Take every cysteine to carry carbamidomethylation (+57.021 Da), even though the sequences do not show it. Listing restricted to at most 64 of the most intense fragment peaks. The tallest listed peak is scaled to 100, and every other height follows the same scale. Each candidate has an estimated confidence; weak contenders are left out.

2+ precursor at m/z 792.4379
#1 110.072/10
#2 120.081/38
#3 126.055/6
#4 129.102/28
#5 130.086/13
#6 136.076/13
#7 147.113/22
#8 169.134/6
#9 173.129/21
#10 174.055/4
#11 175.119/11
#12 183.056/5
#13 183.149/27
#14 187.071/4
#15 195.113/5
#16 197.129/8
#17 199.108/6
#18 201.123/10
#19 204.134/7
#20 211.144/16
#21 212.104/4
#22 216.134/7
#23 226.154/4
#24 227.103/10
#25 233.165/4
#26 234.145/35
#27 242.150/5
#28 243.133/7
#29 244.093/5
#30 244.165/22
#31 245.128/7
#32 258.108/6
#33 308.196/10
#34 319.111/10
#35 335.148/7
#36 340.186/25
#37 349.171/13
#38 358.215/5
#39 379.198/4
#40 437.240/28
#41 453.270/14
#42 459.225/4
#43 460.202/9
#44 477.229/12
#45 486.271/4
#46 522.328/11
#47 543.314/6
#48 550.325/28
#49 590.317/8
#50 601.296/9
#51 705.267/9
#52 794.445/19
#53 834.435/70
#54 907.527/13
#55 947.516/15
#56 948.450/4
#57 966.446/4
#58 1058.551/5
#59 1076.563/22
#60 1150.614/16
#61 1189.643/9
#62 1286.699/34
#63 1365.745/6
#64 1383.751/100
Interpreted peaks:
m/z 147.113: y1
m/z 234.145: y2
m/z 349.171: y3
m/z 477.229: y4
m/z 590.317: y5
m/z 834.435: y7
m/z 947.516: y8
m/z 1076.563: y9
m/z 1189.643: y10
m/z 1286.699: y11
m/z 1383.751: y12
m/z 201.123: b2
m/z 129.102: y1-H2O
m/z 130.086: y1-NH3
m/z 216.134: y2-H2O
m/z 459.225: y4-H2O
m/z 460.202: y4-NH3
m/z 1058.551: y9-H2O
m/z 1365.745: y12-H2O
m/z 173.129: a2
m/z 183.149: LP-CO internal
m/z 195.113: PP internal
m/z 211.144: LP internal
m/z 242.150: IQ internal
m/z 243.133: IE internal
m/z 244.093: QD internal
m/z 245.128: PF internal
m/z 308.196: LPP internal
m/z 340.186: PIE internal
m/z 358.215: LPF internal
m/z 437.240: PPIE internal
m/z 453.270: PIEL internal
m/z 486.271: PFIQ internal
m/z 550.325: PPIEL internal
m/z 601.296: PFIQD internal
m/z 120.081: imm F
Matches: {"SLPPIELPFIQDSK": "99%"}
Mods: none; Molecular formula: C74H118N16O22; Monoisotopic mass: 1582.8607 Da; Precursor error: +0.4 ppm; Matched intensity: 74%; Order not shown by the fragments: S1-L2, P8-F9

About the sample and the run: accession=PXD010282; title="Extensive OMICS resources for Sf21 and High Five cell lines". The study's record names Spodoptera frugiperda and Trichoplusia ni. Sample conditions: strain: Sf21; material: cells; extract: tryptic peptides, high pH reversed-phase prefractionated; method: MaxQuant Andromeda peak list, HCD FTMS. The digest was prepared with trypsin. Fragment peaks have been charge-reduced to 1+ wherever their charge could be determined.